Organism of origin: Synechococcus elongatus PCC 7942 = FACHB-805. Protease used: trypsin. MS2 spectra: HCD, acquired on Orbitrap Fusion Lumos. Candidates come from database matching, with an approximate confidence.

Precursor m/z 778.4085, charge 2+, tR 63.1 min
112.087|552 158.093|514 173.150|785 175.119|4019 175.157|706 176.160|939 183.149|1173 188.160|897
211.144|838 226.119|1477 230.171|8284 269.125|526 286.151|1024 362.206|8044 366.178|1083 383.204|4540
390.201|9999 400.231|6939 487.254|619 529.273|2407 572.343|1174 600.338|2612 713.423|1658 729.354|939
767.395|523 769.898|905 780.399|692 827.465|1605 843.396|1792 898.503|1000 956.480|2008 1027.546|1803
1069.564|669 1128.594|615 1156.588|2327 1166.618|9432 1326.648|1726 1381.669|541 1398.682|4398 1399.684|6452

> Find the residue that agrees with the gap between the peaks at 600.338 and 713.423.
A difference of 113.085 is observed; it matches leucine or isoleucine (L/I), residue mass 113.084.

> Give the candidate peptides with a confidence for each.
[TMT6plex]-C[Carbamidomethyl]PILNAEEPQR (confidence 99%)

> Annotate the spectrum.
175.12 y(1)
400.23 y(3)
529.27 y(4)
729.35 y(6)
843.40 y(7)
956.48 y(8)
1069.56 y(9)
1166.62 y(10)
390.20 b(1)
487.25 b(2)
600.34 b(3)
713.42 b(4)
827.47 b(5)
898.50 b(6)
1027.55 b(7)
1156.59 b(8)
158.09 y(1)-NH3
286.15 y(2)-NH3
383.20 y(3)-NH3
362.21 a(1)
572.34 a(3)
1128.59 a(8)
769.90 precursor-NH3^2
183.15 int PI-CO
211.14 int PI
226.12 int PQ
112.09 imm. R-NH3
230.17 tag ion

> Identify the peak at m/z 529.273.
m/z: 529.273 | Ion: y(4) | Description: the last 4 residues (EPQR), charge 1+

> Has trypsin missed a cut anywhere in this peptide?
None were missed.

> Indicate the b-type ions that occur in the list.
b1, b2, b3, b4, b5, b6, b7 and b8.

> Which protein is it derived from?
Arginine--tRNA ligase (argS, Q8KPU9), residues 545 to 555; it is shared, with other genes numbering 1.